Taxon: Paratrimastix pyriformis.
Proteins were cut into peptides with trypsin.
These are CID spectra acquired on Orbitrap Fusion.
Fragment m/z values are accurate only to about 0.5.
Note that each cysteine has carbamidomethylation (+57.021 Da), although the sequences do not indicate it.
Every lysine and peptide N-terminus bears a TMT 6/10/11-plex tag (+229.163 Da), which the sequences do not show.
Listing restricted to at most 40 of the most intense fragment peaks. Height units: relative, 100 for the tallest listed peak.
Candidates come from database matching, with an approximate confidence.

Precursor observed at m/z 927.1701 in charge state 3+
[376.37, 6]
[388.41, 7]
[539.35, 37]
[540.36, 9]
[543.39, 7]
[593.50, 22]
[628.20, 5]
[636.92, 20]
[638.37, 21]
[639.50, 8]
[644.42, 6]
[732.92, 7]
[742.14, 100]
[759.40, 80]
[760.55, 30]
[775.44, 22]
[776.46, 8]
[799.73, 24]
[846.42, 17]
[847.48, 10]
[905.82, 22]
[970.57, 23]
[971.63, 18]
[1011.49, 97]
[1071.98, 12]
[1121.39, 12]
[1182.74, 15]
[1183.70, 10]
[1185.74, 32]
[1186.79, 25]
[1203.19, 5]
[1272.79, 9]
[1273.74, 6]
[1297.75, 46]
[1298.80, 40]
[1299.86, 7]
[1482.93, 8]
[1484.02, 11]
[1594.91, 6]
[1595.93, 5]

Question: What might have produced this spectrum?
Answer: SLLTDPNPDDPLSPEIAHVYK (99%)

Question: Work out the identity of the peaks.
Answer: 376.37 y1, 388.41 y4^2, 539.35 y2, 540.36 y2+i, 543.39 b3, 593.50 y8^2, 636.92 y9^2, 638.37 y3, 639.50 y3+i, 644.42 b4, 732.92 y11-18^2, 742.14 y11^2, 759.40 b5, 760.55 b5+i, 775.44 y4, 776.46 y4+i, 799.73 y12^2, 846.42 y5 or b14^2, 905.82 y14^2, 970.57 b7, 971.63 b7+i, 1011.49 y16^2, 1071.98 b18^2, 1121.39 b19^2, 1182.74 b9, 1183.70 b9+i, 1185.74 y8, 1186.79 y8+i, 1272.79 y9, 1273.74 y9+i, 1297.75 b10, 1298.80 b10+i, 1482.93 y11, 1594.91 b13, 1595.93 b13+i

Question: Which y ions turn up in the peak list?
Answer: y1, y2, y3, y4, y8, y9, y11, y12, y14 and y16.

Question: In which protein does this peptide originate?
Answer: Ubiquitin-conjugating enzyme E2 4 (PAPYR_2029, A0ABQ8UQM1), residues 109 to 129.

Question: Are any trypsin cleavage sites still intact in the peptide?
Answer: It has none.